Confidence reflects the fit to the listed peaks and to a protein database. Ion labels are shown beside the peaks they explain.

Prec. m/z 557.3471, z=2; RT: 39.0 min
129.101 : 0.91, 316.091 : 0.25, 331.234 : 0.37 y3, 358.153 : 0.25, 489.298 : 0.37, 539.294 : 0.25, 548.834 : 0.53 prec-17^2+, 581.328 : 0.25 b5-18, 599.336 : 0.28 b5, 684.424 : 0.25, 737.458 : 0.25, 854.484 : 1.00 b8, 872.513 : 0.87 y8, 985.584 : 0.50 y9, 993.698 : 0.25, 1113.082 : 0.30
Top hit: KLEDLLAAKL (confidence 0.99)
Modifications: none | Elemental formula: C51H92N12O15 | Calculated monoisotopic mass: 1112.6805 Da | Precursor error: -0.8 ppm | Intensity explained: 55% | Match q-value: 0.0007 | Taxon: Escherichia coli | Measured neutral mass: 1112.680 Da | Stretches of unproven order: E3-L5, L6-A7, K9-L10

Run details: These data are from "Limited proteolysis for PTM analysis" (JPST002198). Protease used: trypsin. Note that the instrument was TripleTOF 5600.